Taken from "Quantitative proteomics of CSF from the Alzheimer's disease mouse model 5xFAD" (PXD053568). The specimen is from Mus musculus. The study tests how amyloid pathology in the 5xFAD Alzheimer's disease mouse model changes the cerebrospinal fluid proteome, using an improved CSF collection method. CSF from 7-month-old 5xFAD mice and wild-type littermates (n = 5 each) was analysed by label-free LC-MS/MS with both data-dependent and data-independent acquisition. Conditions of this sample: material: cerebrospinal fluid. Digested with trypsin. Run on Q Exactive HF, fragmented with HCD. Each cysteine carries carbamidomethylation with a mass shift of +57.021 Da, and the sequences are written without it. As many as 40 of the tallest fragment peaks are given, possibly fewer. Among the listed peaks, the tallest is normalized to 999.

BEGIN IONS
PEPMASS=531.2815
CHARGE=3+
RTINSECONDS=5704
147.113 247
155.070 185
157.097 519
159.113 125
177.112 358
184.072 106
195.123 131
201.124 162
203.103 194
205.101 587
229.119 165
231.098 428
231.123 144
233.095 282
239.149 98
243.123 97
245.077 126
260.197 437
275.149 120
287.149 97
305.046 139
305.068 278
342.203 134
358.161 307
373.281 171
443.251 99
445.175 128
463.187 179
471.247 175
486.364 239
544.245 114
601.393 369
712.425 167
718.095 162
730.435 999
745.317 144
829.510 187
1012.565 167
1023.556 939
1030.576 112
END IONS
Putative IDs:
  TMTEVGGSVEDLILK - high, 99%
Chemical formula: C68H118N16O25S
Precursor mass error: +3.3 ppm
Bond coverage: 10 of 14
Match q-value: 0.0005
Species: Mus musculus
Order taken from the database: T1-M2, T3-E4, G6-S8
Peak assignments: [(147.113, "y(1)"), (157.097, "internal VG"), (201.124, "internal EV-CO"), (203.103, "internal TE-CO"), (205.101, "a(2)"), (229.119, "internal EV"), (231.098, "internal TE"), (233.095, "b(2)"), (245.077, "internal ED"), (260.197, "y(2)"), (342.203, "internal DLI"), (358.161, "internal EDL"), (373.281, "y(3)"), (445.175, "b(4)-H2O"), (463.187, "b(4)"), (471.247, "internal EDLI"), (486.364, "y(4)"), (544.245, "b(5)-H2O"), (601.393, "y(5)"), (712.425, "y(6)-H2O"), (730.435, "y(6)"), (745.317, "b(8)-H2O"), (829.510, "y(7)"), (1012.565, "y(10)-H2O"), (1030.576, "y(10)")]